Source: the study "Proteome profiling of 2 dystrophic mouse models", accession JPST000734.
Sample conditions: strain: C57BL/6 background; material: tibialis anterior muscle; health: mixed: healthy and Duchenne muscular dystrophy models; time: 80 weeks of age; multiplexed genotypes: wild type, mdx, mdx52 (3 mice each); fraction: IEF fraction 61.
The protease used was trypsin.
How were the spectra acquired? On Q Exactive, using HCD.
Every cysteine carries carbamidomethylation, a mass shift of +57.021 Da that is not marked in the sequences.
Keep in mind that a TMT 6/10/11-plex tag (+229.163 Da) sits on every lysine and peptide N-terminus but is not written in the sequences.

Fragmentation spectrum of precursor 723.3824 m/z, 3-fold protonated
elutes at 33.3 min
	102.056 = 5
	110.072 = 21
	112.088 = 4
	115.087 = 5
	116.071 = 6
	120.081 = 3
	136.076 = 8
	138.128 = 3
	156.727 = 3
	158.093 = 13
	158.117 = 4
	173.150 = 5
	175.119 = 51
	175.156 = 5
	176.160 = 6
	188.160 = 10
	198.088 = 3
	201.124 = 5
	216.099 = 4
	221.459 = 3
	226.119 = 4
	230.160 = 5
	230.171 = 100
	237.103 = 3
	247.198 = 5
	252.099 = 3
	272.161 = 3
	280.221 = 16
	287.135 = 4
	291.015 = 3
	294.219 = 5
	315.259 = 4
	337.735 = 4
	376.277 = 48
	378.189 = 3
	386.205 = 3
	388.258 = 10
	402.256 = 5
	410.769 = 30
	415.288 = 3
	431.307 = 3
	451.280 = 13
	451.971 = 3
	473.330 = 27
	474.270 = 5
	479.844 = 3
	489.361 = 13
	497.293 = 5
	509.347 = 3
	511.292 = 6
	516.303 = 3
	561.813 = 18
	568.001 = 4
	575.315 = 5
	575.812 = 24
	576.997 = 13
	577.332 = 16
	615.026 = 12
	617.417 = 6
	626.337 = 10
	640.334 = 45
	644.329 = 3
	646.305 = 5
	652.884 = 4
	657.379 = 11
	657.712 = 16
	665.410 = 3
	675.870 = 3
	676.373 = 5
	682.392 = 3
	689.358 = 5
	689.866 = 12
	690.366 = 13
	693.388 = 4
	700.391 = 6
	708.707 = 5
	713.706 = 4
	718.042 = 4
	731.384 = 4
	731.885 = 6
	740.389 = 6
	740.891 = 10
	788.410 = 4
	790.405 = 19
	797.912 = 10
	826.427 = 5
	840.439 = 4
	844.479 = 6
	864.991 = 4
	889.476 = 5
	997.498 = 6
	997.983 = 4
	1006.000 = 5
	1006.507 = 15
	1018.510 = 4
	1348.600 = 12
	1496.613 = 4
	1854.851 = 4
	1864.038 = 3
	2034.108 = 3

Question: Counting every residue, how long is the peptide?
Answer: 14 amino acid residues.

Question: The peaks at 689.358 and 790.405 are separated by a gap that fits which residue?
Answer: That is a gap of 101.047, so it matches threonine (T) (residue mass 101.048).

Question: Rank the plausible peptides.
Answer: KSEW[+31.9898]EEVTNTAVER
Estimated probability: 90%
Not ruled out: -

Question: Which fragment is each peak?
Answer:
| m/z | ion |
|---|---|
| 102.056 | imm E |
| 112.088 | imm R-NH3 |
| 158.093 | y1-NH3 |
| 175.119 | y1 |
| 230.171 | tag ion |
| 272.161 | int TAV |
| 287.135 | y2-NH3 |
| 294.219 | b1++ |
| 337.735 | b2++ |
| 386.205 | y3-NH3 |
| 402.256 | b3++ |
| 474.270 | y4 |
| 511.292 | b4++ |
| 575.315 | y5 |
| 575.812 | b5++ |
| 640.334 | b6++ |
| 689.358 | y6 |
| 689.866 | b7++ |
| 690.366 | b7++ 13C |
| 731.384 | b8-H2O++ |
| 731.885 | b8-NH3++ |
| 740.389 | b8++ |
| 740.891 | b8++ 13C |
| 788.410 | b9-H2O++ |
| 790.405 | y7 |
| 889.476 | y8 |
| 997.498 | b13++ |
| 1018.510 | y9 |
| 1348.600 | y11-NH3 |